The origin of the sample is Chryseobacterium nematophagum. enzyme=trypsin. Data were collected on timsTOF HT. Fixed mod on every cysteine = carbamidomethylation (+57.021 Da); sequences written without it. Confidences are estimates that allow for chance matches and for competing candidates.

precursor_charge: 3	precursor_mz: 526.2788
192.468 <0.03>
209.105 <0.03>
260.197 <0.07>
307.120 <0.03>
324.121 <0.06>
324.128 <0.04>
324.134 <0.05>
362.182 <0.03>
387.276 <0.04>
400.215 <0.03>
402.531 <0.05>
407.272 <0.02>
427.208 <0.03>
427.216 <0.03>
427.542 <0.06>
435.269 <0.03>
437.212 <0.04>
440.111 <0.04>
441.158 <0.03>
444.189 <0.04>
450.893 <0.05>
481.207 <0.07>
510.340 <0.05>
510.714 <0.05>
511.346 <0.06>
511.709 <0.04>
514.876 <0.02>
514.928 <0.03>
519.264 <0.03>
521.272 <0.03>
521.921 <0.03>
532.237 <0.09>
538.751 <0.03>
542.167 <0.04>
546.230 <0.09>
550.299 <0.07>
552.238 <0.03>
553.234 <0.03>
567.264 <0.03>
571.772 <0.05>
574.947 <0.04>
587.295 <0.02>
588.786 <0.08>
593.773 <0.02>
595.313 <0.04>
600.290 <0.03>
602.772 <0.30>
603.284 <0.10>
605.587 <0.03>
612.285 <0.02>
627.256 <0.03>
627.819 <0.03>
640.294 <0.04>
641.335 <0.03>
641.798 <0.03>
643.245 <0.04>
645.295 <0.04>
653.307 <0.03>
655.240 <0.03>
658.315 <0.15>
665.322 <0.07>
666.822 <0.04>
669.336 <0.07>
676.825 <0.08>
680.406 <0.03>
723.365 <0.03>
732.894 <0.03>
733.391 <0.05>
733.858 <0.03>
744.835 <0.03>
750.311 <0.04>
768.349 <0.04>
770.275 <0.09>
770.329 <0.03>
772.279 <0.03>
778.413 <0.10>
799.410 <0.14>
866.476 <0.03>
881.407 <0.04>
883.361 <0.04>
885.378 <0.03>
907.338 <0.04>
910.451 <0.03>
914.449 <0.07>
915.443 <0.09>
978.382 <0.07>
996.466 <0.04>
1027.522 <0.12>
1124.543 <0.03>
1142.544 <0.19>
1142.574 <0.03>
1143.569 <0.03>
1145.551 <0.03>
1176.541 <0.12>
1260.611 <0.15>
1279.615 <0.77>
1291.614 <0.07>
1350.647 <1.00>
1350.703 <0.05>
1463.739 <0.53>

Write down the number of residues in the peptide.
It has 13 residues.

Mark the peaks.
209.105 is int(AH) | 260.197 is y2 | 324.128 is int(AHD) | 400.215 is y6^2 | 427.208 is y10^3 | 435.269 is b4 | 437.212 is int(IAHD) | 481.207 is int(HDID) | 510.340 is y4 | 542.167 is int(DCEH) | 550.299 is b5 | 571.772 is y9^2 | 593.773 is b10-H2O^2 | 602.772 is b10^2 | 666.822 is y11-H2O^2 | 723.365 is y12-H2O^2 | 778.413 is b7 | 799.410 is y6 | 914.449 is y7 | 1027.522 is y8 | 1124.543 is y9-H2O | 1142.544 is y9 | 1279.615 is y10 | 1350.647 is y11 | 1463.739 is y12

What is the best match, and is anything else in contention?
- IIAHDIDCEHLLK: high, 99%